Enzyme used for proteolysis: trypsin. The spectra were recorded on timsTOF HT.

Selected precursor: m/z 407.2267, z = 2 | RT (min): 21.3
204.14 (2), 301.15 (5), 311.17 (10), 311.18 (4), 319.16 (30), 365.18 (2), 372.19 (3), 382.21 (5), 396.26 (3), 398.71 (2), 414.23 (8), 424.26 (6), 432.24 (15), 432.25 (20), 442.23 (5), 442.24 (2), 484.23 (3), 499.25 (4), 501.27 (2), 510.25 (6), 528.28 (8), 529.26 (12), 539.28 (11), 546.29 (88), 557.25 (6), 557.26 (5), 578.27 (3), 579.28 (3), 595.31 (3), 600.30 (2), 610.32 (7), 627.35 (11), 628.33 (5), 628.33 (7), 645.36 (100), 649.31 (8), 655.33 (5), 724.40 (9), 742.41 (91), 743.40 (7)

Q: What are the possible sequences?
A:
1) APVNIN(+0.98)GK [secure]

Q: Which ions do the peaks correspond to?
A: y3-H2O at 301.15, internal PVN at 311.17, y3 at 319.16, b4-NH3 at 365.18, b4 at 382.21, p-NH3++ at 398.71, internal PVNI at 424.26, y4 at 432.24, internal VNIN(+0.98) at 442.23, y5-NH3 at 529.26, internal PVNIN(+0.98) at 539.28, y5 at 546.29, b6 at 610.32, y6-NH3 at 628.33, y6 at 645.36, y7 at 742.41

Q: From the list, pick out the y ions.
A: y3, y4, y5, y6 and y7.